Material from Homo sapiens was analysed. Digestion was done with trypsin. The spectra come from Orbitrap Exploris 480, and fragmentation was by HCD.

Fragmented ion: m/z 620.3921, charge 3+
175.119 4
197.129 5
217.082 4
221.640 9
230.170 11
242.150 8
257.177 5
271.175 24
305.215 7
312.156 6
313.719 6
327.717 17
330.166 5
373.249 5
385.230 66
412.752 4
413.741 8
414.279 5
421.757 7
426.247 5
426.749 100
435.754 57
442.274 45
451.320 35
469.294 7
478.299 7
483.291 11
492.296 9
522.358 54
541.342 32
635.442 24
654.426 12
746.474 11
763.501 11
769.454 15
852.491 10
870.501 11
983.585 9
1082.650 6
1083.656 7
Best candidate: [TMTpro]-HVLDTLIQLAK[TMTpro] (prob. 0.99)
Modified residues: a TMTpro tag on the N-terminus and a TMTpro tag on K11; Elemental formula: C73[13C]14H149N17[15N]4O22; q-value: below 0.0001; Observed mass: 1858.154 Da; Order not shown by the fragments: none
Peak assignments: 426.749 [b5-H2O++]; 385.230 [b4++]; 435.754 [b5++]; 522.358 [y2]; 442.274 [b1]; 451.320 [y1]; 541.342 [b2]; 635.442 [y3]; 271.175 [b2++]; 327.717 [b3++]; 769.454 [b4]; 654.426 [b3]; 483.291 [b6-H2O++]; 763.501 [y4]; 870.501 [b5]; 746.474 [y4-NH3]; 852.491 [b5-H2O]; 221.640 [b1++]; 983.585 [b6]; 492.296 [b6++]; 242.150 [internal IQ]; 305.215 [intact tag]; 312.156 [internal LDT-H2O]; 414.279 [a1]; 330.166 [internal LDT]; 217.082 [internal DT]